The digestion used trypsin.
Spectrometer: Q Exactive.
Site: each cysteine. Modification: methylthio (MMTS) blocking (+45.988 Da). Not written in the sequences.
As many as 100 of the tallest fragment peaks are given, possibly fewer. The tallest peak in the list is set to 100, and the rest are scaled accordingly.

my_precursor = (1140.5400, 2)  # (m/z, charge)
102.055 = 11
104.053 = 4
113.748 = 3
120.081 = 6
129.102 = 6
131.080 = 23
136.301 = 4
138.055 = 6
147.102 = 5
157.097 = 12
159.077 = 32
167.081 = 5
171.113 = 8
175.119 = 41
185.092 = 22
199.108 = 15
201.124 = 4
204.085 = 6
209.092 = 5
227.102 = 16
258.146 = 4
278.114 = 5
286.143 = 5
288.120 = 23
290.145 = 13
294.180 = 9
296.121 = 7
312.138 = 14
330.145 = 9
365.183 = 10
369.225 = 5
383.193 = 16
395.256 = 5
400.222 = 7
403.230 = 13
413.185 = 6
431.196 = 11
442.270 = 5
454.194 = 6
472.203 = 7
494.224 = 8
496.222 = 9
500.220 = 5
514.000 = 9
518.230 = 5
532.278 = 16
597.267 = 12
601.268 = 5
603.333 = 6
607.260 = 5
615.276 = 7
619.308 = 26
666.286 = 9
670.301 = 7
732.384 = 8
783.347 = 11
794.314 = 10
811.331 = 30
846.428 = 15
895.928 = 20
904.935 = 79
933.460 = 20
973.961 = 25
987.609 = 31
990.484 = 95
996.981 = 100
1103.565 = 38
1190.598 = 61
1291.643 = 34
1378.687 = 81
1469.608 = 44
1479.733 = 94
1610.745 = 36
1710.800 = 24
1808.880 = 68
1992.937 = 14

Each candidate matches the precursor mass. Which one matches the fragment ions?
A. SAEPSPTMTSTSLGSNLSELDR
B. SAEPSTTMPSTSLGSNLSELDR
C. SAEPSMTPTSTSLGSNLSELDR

Best fit: A
Matches among the b and y ions: 23 for A, 20 for B and 21 for C.

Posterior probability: 0.99
Fragment annotation:
imm. E: 102.06
imm. M: 104.05
a2: 131.08
internal PS-CO: 157.10
b2: 159.08
internal PS-H2O: 167.08
internal LG: 171.11
y1: 175.12
internal PS: 185.09
internal PT: 199.11
internal SL: 201.12
internal EP-H2O: 209.09
internal EP: 227.10
internal SLG: 258.15
b3: 288.12
y2: 290.15
internal PSPT: 383.19
y3: 403.23
internal PTMT: 431.20
b5-H2O: 454.19
b5: 472.20
internal PTMTS: 518.23
y4: 532.28
internal PSPTMT: 615.28
y5: 619.31
b7: 670.30
y6: 732.38
b8-H2O: 783.35
y7: 846.43
y17-H2O++: 895.93
y17++: 904.94
y8: 933.46
y9: 990.48
y19++: 996.98
y10: 1103.57
y11: 1190.60
y12: 1291.64
y13: 1378.69
y14: 1479.73
y15: 1610.75
y17: 1808.88
y19: 1992.94